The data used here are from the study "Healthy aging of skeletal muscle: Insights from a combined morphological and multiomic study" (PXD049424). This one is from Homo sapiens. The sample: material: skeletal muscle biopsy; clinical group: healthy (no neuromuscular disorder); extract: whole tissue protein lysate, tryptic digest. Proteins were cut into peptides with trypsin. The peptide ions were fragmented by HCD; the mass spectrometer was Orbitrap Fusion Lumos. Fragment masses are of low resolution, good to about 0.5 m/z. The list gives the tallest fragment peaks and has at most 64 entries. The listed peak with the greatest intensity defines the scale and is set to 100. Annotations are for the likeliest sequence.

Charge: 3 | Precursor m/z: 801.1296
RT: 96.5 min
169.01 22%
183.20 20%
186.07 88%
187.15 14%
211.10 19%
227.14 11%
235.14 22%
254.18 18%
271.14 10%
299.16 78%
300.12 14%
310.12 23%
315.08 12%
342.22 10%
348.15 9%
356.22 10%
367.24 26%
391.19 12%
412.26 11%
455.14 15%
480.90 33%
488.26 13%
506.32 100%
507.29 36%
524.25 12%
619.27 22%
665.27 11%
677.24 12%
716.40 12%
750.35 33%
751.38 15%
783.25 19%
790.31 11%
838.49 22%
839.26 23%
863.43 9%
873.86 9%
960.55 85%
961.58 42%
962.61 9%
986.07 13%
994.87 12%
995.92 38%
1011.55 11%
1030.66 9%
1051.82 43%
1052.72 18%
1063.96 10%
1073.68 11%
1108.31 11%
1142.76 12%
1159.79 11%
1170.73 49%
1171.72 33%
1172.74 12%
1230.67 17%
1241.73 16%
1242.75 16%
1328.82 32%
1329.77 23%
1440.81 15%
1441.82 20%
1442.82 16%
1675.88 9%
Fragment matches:
y2 +YK: 310.12
y4 +PV: 506.32
y5 +L: 619.27
y6 +M: 750.35
y7 +I: 863.43
y8 +P: 960.55
y9 +L: 1073.68
y10 +P: 1170.73
y11 +A: 1241.73
y12 +S: 1328.82
y12 2+: 665.27
y13 +L: 1441.82
y14 2+ +H: 790.31
y15 +P: 1675.88
y15 2+: 838.49
y16 2+ +A: 873.86
y18 2+ +EI: 994.87
y19 2+ +L: 1051.82
y20 2+ +L: 1108.31
b2 +AN: 186.07
b3 +L: 299.16
b4 +L: 412.26
b12: 1230.67
b14 +PL: 1440.81
y3-H2O: 391.19
y4-H2O: 488.26
y18-H2O 2+: 986.07
b2-NH3: 169.01
b5-NH3: 524.25
a3: 271.14
y4 isotope: 507.29
y6 isotope: 751.38
y8 isotope: 961.58
y10 isotope: 1171.72
y12 isotope: 1329.77
y13 isotope: 1442.82
Best candidate: ANLLEIAPHLSAPLPIMLPVYK as its M+1 isotope - 0.90
Mods: none | Share of listed intensity explained: 69% | Bonds covered: 17 of 21 | Protein's organism: Homo sapiens | Measured neutral mass: 2400.367 Da (M+1 peak)